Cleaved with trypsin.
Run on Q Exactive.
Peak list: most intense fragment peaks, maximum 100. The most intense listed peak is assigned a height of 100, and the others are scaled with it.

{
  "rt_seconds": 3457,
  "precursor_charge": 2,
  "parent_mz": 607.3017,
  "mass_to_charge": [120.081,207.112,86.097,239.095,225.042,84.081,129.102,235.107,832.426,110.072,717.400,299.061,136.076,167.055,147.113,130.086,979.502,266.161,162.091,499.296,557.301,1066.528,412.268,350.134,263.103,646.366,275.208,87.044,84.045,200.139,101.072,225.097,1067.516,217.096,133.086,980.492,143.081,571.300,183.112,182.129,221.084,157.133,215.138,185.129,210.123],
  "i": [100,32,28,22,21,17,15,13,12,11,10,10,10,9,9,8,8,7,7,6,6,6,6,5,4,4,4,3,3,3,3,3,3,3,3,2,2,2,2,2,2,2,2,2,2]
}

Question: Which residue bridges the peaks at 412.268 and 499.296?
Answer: The spacing of 87.028 matches serine (S), whose residue mass is 87.032.

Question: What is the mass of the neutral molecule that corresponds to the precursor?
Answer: 1212.589 Da, which is the difference m/z − 1.00728 multiplied by 2.

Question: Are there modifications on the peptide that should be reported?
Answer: No, there is none to report.

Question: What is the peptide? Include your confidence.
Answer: FSFDAFSHKK
Match probability: 99%
Other candidates: none found

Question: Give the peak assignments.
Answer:
m/z 147.113: y1
m/z 275.208: y2
m/z 412.268: y3
m/z 499.296: y4
m/z 646.366: y5
m/z 717.400: y6
m/z 832.426: y7
m/z 979.502: y8
m/z 1066.528: y9
m/z 235.107: b2
m/z 1067.516: b9
m/z 129.102: y1-H2O
m/z 130.086: y1-NH3
m/z 217.096: b2-H2O
m/z 207.112: a2
m/z 225.097: internal SH
m/z 263.103: internal FD
m/z 266.161: internal HK
m/z 350.134: internal SFD
m/z 84.081: imm. K-NH3
m/z 110.072: imm. H
m/z 120.081: imm. F

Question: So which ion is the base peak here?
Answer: The peak at m/z 120.081 belongs to imm. F, i.e. the immonium ion of phenylalanine.

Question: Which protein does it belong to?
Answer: Aldehyde dehydrogenase family 3 member H1 (ALDH3H1, Q70DU8), residues 430 to 439; number of other genes with the same peptide: 2.

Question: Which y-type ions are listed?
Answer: y1, y2, y3, y4, y5, y6, y7, y8 and y9.